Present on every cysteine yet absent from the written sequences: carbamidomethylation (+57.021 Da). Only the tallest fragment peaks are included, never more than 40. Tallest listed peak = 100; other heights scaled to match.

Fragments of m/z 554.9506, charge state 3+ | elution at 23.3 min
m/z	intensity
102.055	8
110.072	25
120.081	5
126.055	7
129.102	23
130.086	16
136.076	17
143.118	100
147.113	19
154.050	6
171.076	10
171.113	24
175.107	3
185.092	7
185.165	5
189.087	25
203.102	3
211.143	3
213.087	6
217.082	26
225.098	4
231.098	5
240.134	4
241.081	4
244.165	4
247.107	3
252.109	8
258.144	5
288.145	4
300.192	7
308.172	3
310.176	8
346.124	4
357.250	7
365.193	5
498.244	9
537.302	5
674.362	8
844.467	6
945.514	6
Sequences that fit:
1. GISEETTTGIHNLYK: very high
Elemental formula: C72H115N19O26
Explained intensity: 84%
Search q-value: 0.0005
Organism: Equus caballus
Precursor neutral mass: 1661.830 Da
Fragment annotation:
147.113: y1
310.176: y2
537.302: y4
674.362: y5
844.467: y7
945.514: y8
498.244: y13+++
171.113: b2
258.144: b3
129.102: y1-H2O
130.086: y1-NH3
240.134: b3-H2O
143.118: a2
175.107: internal TT-CO
185.092: internal TT-H2O
189.087: internal SE-CO
203.102: internal TT
213.087: internal ET-H2O
217.082: internal SE
231.098: internal ET
252.109: internal HN
308.172: internal GIH
346.124: internal SEE
365.193: internal IHN
102.055: imm(E)
110.072: imm(H)
136.076: imm(Y)

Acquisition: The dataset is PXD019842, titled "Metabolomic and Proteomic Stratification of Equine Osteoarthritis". The biological material was derived from Equus caballus. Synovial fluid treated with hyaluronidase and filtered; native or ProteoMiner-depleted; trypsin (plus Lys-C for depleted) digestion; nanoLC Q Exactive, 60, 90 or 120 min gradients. Sample details: material: synovial fluid; extract: ProteoMiner depleted. Protease used: trypsin. The mass spectrometer used for acquisition was Q Exactive.